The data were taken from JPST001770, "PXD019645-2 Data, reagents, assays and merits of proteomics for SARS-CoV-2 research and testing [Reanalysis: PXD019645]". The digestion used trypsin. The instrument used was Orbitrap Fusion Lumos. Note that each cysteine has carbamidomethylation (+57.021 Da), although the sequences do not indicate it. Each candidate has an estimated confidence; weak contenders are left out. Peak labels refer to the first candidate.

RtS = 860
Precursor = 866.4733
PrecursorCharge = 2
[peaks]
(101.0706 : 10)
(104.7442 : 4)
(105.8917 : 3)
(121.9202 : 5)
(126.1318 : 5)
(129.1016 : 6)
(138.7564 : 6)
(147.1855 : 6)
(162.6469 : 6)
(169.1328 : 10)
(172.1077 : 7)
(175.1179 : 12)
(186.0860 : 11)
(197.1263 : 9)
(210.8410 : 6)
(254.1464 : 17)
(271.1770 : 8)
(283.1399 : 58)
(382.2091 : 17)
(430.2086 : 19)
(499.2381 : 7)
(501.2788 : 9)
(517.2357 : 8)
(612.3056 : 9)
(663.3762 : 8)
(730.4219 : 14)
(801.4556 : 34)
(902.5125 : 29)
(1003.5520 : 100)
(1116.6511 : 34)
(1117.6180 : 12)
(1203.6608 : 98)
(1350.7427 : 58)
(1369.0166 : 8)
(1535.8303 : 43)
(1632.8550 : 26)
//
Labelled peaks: y1 +R = 175.12 | y6 = 730.42 | y7 +A = 801.46 | y8 +T = 902.51 | y9 +T = 1003.55 | y10 +I = 1116.65 | y11 +S = 1203.66 | y12 +F = 1350.74 | y14 +GQ = 1535.83 | y15 +P = 1632.86 | b2 +VP = 197.13 | b3 +G = 254.15 | b4 +Q = 382.21 | a2 = 169.13 | GQ internal = 186.09 | PGQ internal = 283.14 | PGQF internal = 430.21 | imm(Q) = 101.07
Best candidate: VPGQFSITTALNTLNR
Est. probability: 0.99
Other candidates: n/a
Molecular formula: C76H126N22O24; Calculated monoisotopic mass: 1730.9315 Da; Backbone bonds with an ion: 11 of 15; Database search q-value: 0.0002